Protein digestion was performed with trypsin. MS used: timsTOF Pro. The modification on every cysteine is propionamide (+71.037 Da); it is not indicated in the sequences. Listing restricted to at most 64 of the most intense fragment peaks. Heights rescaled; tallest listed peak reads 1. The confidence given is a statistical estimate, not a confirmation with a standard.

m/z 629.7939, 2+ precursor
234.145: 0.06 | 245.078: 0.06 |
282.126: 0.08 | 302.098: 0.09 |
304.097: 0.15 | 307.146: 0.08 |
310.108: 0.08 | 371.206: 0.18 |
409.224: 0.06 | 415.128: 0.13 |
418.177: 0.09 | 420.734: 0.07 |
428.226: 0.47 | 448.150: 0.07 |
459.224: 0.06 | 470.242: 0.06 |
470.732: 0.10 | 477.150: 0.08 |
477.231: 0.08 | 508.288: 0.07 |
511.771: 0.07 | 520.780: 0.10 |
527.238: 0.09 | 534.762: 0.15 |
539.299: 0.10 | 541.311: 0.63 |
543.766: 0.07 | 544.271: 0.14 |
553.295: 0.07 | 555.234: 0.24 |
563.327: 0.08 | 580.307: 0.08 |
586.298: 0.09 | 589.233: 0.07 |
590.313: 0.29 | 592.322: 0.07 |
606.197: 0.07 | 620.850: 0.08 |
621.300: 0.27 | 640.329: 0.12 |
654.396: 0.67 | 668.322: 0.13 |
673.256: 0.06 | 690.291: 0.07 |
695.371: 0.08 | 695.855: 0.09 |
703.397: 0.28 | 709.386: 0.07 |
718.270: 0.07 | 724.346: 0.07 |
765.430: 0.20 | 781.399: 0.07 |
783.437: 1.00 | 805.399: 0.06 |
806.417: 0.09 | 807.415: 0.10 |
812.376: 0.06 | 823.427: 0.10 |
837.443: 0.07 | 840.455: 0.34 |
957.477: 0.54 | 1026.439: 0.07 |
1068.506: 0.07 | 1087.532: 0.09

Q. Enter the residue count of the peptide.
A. 11 residues in total.

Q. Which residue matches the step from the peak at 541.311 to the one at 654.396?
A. The spacing of 113.085 matches leucine or isoleucine (L/I), whose residue mass is 113.084.

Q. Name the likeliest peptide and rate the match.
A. GDECELLGHSK - almost certain

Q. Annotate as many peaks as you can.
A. 234.145 y2 | 245.078 DE internal | 302.098 b3 | 304.097 EC internal | 371.206 y3 | 428.226 y4 | 470.242 y8-H2O^2 | 470.732 y8-NH3^2 | 534.762 y9-H2O^2 | 541.311 y5 | 543.766 y9^2 | 654.396 y6 | 718.270 b6 | 765.430 y7-H2O | 783.437 y7 | 957.477 y8 | 1068.506 y9-H2O

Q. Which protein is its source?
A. Elongation factor Tu, mitochondrial (TUFM, P49411), residues 290 to 300.

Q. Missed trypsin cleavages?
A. Missed sites: 0.